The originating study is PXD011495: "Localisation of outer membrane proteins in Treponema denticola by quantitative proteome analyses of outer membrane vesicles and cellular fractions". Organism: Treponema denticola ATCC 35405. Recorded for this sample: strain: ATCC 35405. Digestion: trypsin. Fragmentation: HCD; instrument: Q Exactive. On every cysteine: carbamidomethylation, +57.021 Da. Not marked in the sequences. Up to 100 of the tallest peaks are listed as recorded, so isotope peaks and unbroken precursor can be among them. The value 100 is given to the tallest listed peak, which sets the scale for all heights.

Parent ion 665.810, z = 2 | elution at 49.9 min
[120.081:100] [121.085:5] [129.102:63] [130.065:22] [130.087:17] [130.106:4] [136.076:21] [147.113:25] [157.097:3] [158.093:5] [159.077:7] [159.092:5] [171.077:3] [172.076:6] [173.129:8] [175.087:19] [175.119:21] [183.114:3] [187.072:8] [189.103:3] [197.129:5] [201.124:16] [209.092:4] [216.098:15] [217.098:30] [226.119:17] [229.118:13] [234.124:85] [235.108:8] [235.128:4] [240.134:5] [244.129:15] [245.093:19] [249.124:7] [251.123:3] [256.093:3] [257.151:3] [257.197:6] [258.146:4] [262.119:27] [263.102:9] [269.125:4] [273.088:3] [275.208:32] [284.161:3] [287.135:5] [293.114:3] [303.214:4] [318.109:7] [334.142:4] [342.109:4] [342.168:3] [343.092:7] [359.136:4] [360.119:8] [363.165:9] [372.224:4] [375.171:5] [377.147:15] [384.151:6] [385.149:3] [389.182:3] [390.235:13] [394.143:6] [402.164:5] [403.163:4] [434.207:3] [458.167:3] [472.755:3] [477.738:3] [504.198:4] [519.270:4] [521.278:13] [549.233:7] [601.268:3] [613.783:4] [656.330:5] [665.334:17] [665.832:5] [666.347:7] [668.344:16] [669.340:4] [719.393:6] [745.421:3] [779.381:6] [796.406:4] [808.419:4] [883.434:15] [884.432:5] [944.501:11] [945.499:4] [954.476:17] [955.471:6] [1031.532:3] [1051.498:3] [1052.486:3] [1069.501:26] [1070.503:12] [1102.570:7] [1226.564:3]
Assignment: NFDASQFMDKK
Chance of being right: 99%
Modified residues: none
Elemental formula: C58H87N15O19S
Intensity explained: 63%
Bonds covered: 9 of 10
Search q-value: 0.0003
Measured neutral mass: 1329.605 Da
Peak identities: 120.081: Imm-F; 234.124: a2; 129.102: y1-H2O; 275.208: y2; 262.119: b2; 1069.501: y9; 147.113: y1; 245.093: b2-NH3; 130.087: y1-NH3; 954.476: y8; 668.344: y5; 883.434: y7; 244.129: internal DK; 377.147: b3; 216.098: internal SQ; 521.278: y4; 390.235: y3; 1070.503: y9 13C; 263.102: internal FD; 363.165: internal SQF; 235.108: internal FD-CO; 187.072: internal DA; 360.119: b3-NH3; 159.077: internal AS; 394.143: internal FMD; 257.197: y2-H2O; 955.471: y8 13C; 779.381: y6-NH3; 884.432: y7 13C; 287.135: internal ASQ; 375.171: internal MDK; 121.085: Imm-F 13C; 402.164: internal DASQ; 269.125: internal ASQ-H2O; 130.106: y1-H2O 13C; 796.406: y6; 372.224: y3-H2O; 334.142: internal FDA; 235.128: a2 13C; 359.136: b3-H2O; 1052.486: y9-NH3; 1051.498: y9-H2O; 477.738: y8^2+; 434.207: internal ASQF